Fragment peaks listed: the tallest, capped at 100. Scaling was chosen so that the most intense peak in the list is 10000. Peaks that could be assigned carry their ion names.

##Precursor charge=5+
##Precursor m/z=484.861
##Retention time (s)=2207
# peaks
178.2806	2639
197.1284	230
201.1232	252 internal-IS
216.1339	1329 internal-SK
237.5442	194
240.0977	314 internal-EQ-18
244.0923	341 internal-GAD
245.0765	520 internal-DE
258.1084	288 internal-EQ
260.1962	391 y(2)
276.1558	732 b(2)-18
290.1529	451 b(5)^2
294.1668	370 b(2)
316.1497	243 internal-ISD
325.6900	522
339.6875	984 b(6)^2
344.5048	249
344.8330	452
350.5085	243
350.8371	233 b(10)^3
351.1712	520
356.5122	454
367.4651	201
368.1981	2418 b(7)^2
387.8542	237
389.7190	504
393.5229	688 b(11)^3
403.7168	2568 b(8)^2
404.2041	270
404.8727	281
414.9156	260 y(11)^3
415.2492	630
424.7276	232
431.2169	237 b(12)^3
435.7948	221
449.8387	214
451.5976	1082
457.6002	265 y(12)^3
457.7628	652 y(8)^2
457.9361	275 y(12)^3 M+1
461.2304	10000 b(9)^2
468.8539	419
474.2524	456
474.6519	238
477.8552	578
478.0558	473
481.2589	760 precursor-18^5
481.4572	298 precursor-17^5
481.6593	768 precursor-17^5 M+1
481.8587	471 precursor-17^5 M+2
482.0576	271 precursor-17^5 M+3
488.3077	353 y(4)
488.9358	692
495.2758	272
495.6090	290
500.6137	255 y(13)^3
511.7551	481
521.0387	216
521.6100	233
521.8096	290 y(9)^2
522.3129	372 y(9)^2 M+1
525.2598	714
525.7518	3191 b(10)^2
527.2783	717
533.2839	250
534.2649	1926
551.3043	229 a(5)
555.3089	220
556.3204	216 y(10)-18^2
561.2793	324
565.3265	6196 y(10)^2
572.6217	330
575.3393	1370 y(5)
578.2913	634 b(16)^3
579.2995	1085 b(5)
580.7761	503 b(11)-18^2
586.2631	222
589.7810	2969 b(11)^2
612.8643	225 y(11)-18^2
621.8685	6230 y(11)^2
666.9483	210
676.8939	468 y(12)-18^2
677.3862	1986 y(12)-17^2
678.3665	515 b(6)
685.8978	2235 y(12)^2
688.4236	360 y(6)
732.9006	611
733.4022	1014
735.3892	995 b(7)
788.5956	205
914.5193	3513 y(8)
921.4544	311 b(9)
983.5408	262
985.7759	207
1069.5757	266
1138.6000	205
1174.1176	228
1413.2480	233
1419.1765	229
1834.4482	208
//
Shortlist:
  HRGEVVGADEQISKPEISDLIK 99%
Modifications: none; Elemental formula: C104H174N30O36; Share of listed intensity explained: 73%; Backbone bonds with an ion: 15 of 21; Source protein: Chemotaxis protein CheV (cheV, P37599); Neutral mass: 2419.269 Da; Order not fixed by the main ion series: H1-R2, G3-V5, P15-E16, D19-L20, I21-K22

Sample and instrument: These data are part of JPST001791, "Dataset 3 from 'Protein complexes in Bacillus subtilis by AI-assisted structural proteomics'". Biological source: Bacillus subtilis subsp. subtilis str. 168. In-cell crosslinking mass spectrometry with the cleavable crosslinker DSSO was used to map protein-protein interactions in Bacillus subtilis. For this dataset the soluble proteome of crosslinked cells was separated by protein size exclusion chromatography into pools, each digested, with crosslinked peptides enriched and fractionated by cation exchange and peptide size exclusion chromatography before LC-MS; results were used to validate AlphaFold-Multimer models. Cells crosslinked in suspension with DSSO, lysed; soluble proteome fractionated by protein SEC into pools; tryptic digestion; crosslinked peptides enriched by SCX and separated by peptide SEC; Orbitrap Fusion Lumos or Q Exactive HF LC-MS/MS. Experimental condition: strain: 168; material: cells, soluble proteome; treatment: in-cell crosslinking with DSSO; extract: crosslinked peptides enriched by cation exchange and size exclusion chromatography. The peptides result from digestion with trypsin. Instrument = Orbitrap Fusion Lumos.